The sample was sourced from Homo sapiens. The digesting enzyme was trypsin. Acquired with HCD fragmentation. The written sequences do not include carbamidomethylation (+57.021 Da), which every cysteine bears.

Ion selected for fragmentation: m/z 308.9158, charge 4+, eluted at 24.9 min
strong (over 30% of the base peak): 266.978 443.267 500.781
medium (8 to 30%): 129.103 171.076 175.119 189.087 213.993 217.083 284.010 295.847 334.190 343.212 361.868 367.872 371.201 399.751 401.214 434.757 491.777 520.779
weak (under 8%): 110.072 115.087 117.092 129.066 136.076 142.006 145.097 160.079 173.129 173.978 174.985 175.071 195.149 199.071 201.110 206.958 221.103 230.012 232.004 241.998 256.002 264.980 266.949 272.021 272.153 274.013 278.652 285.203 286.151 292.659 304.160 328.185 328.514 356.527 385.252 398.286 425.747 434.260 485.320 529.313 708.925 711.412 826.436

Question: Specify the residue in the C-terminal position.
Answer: Arginine, written R.

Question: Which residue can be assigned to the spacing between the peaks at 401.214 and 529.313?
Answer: With a residue mass of 128.095, lysine (K) matches the gap of 128.099.

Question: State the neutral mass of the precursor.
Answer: 1231.634 Da, the result of (m/z minus 1.00728) times 4.

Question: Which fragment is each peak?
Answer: y_1 = 175.119, int. TD-CO = 189.087, int. TD-H2O = 199.071, y_3++ = 201.110, int. TD = 217.083, int. RK = 285.203, y_2-H2O = 286.151, y_7+++ = 295.847, y_2 = 304.160, y_8+++ = 334.190, y_5++ = 343.212, y_9+++ = 367.872, int. LRK = 398.286, y_6++ = 399.751, y_3 = 401.214, y_7-H2O++ = 434.260, y_7-NH3++ = 434.757, y_7++ = 443.267, int. SLRK = 485.320, y_8-H2O++ = 491.777, y_8++ = 500.781, y_4 = 529.313

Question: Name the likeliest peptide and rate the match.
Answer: MTDSLRKPER, 99%